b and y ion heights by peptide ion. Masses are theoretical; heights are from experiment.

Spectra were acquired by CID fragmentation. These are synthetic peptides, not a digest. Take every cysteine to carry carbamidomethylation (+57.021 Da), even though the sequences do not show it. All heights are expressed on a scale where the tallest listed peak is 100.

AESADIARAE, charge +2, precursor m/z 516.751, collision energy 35
148.060:2 <y1>,201.087:34 <b2>,219.098:20 <y2>,288.119:10 <b3>,359.156:11 <b4>,375.199:48 <y3>
407.706:25 <b8(2+)>,416.712:23 <y8(2+)>,443.225:12 <b9(2+)>,446.236:99 <y4>,474.183:21 <b5>,481.233:9 <y9(2+)>
559.320:32 <y5>,587.267:46 <b6>,658.304:22 <b7>,674.347:48 <y6>,745.384:20 <y7>,814.405:40 <b8>
832.416:100 <y8>,885.442:23 <b9>

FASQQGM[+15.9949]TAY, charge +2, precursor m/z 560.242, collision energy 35
182.081:38 <y1>,219.113:4 <b2>,253.118:9 <y2>,306.145:6 <b3>,354.166:21 <y3>,434.203:26 <b4>
501.201:4 <y4>,619.283:2 <b6>,686.281:18 <y6>,766.319:24 <b7>,814.340:8 <y7>,867.367:18 <b8>
938.404:100 <b9>

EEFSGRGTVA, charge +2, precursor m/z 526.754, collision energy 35
189.123:5 <y2>,259.092:5 <b2>,280.661:2 <y6(2+)>,347.193:5 <y4>,353.661:4 <b6(2+)>,397.711:19 <y8(2+)>
432.696:5 <b8(2+)>,462.233:9 <y9(2+)>,482.230:100 <b9(2+)>,503.294:12 <y5>,560.315:18 <y6>,647.347:16 <y7>
706.315:7 <b6>,794.416:21 <y8>,864.385:7 <b8>

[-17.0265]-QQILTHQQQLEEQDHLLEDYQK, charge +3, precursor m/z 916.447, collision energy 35
353.182:12 <b3>,398.198:3 <y6(2+)>,416.719:3 <b7(2+)>,438.235:19 <y3>,466.266:3 <b4>,480.749:3 <b8(2+)>
523.269:11 <y8(2+)>,544.778:14 <b9(2+)>,553.262:17 <y4>,567.314:7 <b5>,580.783:6 <y9(2+)>,601.320:4 <b10(2+)>
644.812:6 <y10(2+)>,682.304:18 <y5>,704.373:12 <b6>,709.333:6 <y11(2+)>,730.362:20 <b12(2+)>,773.855:19 <y12(2+)>
794.392:7 <b13(2+)>,795.388:26 <y6>,830.397:5 <y13(2+)>,832.431:15 <b7>,851.905:15 <b14(2+)>,894.426:45 <y14(2+)>
908.472:22 <y7>,920.435:8 <b15(2+)>,958.455:5 <y15(2+)>,960.490:15 <b8>,976.977:26 <b16(2+)>,1022.485:13 <y16(2+)>
1033.519:21 <b17(2+)>,1045.531:12 <y8>,1088.548:23 <b9>,1091.014:38 <y17(2+)>,1098.040:40 <b18(2+)>,1141.538:30 <y18(2+)>
1155.553:100 <b19(2+)>,1160.558:12 <y9>,1198.080:9 <y19(2+)>,1201.632:15 <b10>,1237.085:11 <b20(2+)>,1254.622:3 <y20(2+)>
1288.617:5 <y10>,1301.114:37 <b21(2+)>,1318.651:2 <y21(2+)>,1330.675:18 <b11>,1417.659:7 <y11>,1459.718:7 <b12>
1546.702:3 <y12>,1587.776:5 <b13>,1702.803:7 <b14>,1952.946:1 <b16>

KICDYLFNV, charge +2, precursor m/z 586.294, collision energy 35
232.129:29 <y2>,242.186:2 <b2>,379.198:25 <y3>,402.217:12 <b3>,470.733:13 <b7(2+)>,492.282:15 <y4>
517.244:6 <b4>,527.755:100 <b8(2+)>,655.345:4 <y5>,680.307:20 <b5>,770.372:7 <y6>,793.391:62 <b6>
930.403:3 <y7>,940.460:86 <b7>,1054.503:20 <b8>

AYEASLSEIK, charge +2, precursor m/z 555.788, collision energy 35
235.108:43 <b2>,260.197:6 <y2>,364.150:21 <b3>,389.239:12 <y3>,435.187:18 <b4>,438.737:5 <y8(2+)>
476.271:33 <y4>,520.269:7 <y9(2+)>,522.219:9 <b5>,589.356:18 <y5>,635.304:10 <b6>,676.388:44 <y6>
722.336:7 <b7>,747.425:67 <y7>,851.378:4 <b8>,876.467:100 <y8>,964.462:14 <b9>

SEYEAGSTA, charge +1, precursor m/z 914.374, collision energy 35
380.145:4 <b3>,406.193:20 <y5>,509.188:8 <b4>,535.236:12 <y6>,580.225:32 <b5>,637.246:37 <b6>
698.299:27 <y7>,724.278:77 <b7>,825.326:100 <b8>,827.342:1 <y8>

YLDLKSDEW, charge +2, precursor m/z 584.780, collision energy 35
205.097:11 <y1>,277.155:24 <b2>,334.140:1 <y2>,392.182:14 <b3>,503.248:2 <y8(2+)>,505.266:12 <b4>
536.199:6 <y4>,633.361:3 <b5>,664.294:16 <y5>,777.378:12 <y6>,835.420:6 <b7>,892.405:100 <y7>
964.462:37 <b8>,1005.489:5 <y8>

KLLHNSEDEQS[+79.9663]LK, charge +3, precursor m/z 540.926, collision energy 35
260.197:2 <y2>,303.690:2 <b5(2+)>,347.206:2 <b6(2+)>,411.727:6 <b7(2+)>,427.195:4 <y3>,469.241:5 <b8(2+)>
492.329:6 <b4>,508.203:100 <y8(2+)>,533.762:1 <b9(2+)>,565.224:1 <y9(2+)>,633.754:2 <y10(2+)>,681.290:1 <b11(2+)>
684.296:1 <y5>,690.296:3 <y11(2+)>,737.832:2 <b12(2+)>,746.838:7 <y12(2+)>,799.323:4 <y6>

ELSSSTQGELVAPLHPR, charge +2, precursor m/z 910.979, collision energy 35
272.172:11 <y2>,409.231:8 <y3>,516.303:1 <y9(2+)>,522.315:2 <y4>,605.278:1 <b6>,619.367:100 <y5>
659.367:4 <y12(2+)>,690.405:86 <y6>,702.883:2 <y13(2+)>,733.336:3 <b7>,746.399:6 <y14(2+)>,789.473:34 <y7>
790.358:21 <b8>,823.923:2 <b16(2+)>,846.457:4 <y16(2+)>,902.557:88 <y8>,919.400:2 <b9>,1031.600:5 <y9>
1032.484:8 <b10>,1088.621:25 <y10>,1131.553:13 <b11>,1202.590:10 <b12>,1216.680:7 <y11>,1317.727:4 <y12>
1404.759:2 <y13>,1412.727:3 <b14>,1491.791:1 <y14>,1549.786:16 <b15>

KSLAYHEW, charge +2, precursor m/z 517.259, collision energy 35
205.097:11 <y1>,216.134:3 <b2>,317.635:4 <y4(2+)>,329.218:2 <b3>,334.140:8 <y2>,350.692:14 <b6(2+)>
400.255:7 <b4>,409.695:2 <y6(2+)>,415.214:80 <b7(2+)>,471.199:21 <y3>,563.319:13 <b5>,634.262:17 <y4>
700.378:69 <b6>,705.299:19 <y5>,818.383:27 <y6>,829.420:42 <b7>,905.415:100 <y7>

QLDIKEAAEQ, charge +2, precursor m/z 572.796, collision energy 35
242.150:11 <b2>,276.119:14 <y2>,347.156:26 <y3>,357.177:24 <b3>,399.721:4 <b7(2+)>,418.193:6 <y4>
435.240:3 <b8(2+)>,452.225:19 <y8(2+)>,470.261:56 <b4>,499.761:31 <b9(2+)>,508.767:32 <y9(2+)>,547.236:29 <y5>
598.356:8 <b5>,675.331:65 <y6>,727.398:10 <b6>,788.415:26 <y7>,798.436:67 <b7>,869.473:68 <b8>
903.442:36 <y8>,998.515:100 <b9>,1016.526:4 <y9>